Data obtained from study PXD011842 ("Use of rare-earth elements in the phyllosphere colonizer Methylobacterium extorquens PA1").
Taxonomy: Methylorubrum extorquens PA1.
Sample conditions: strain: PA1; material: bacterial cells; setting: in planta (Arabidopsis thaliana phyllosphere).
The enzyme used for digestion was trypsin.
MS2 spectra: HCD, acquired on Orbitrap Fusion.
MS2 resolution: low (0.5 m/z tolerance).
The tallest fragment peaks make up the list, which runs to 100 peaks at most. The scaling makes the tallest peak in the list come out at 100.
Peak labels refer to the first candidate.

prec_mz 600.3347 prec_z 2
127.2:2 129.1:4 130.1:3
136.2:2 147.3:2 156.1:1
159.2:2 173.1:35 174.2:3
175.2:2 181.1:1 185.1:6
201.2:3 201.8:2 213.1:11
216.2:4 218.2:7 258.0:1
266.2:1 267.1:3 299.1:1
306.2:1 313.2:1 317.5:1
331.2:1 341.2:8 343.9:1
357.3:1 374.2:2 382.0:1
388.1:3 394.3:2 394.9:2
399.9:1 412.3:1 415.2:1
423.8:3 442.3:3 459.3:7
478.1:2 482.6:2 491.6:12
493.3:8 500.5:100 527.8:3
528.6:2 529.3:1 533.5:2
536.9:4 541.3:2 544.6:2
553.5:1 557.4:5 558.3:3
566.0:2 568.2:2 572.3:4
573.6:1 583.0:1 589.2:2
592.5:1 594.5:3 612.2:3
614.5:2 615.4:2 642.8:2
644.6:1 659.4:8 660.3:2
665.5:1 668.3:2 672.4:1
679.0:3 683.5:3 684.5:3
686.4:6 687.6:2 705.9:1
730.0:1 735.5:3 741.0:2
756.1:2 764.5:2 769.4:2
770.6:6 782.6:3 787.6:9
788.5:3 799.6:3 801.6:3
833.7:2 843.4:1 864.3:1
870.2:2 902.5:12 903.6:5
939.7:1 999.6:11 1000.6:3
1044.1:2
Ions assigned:
y2 +AK 218.2
y4 +AV 388.1
y5 +A 459.3
y6 +L 572.3
y7 +S 659.4
y8 +Q 787.6
y9 +D 902.5
y10 +P 999.6
y10(2+) 500.5
b5 541.3
y1-H2O 129.1
y5-NH3 442.3
y10-H2O(2+) 491.6
a2 173.1
y7 iso1 660.3
y8 iso1 788.5
y9 iso1 903.6
y10 iso1 1000.6
Rank 1: SLPDQSLAAVAK
Assignment confidence: near certain, 99%
PTMs: none | Elemental formula: C52H90N14O18 | Monoisotopic mass: 1198.6558 Da | Share of listed intensity explained: 54% | Protein match: Uncharacterized protein (BK022_22425, A0A1S1P1I1) | Species: Methylorubrum extorquens | Observed mass: 1198.655 Da | Order not shown by the fragments: S1-L2, A9-V10, A11-K12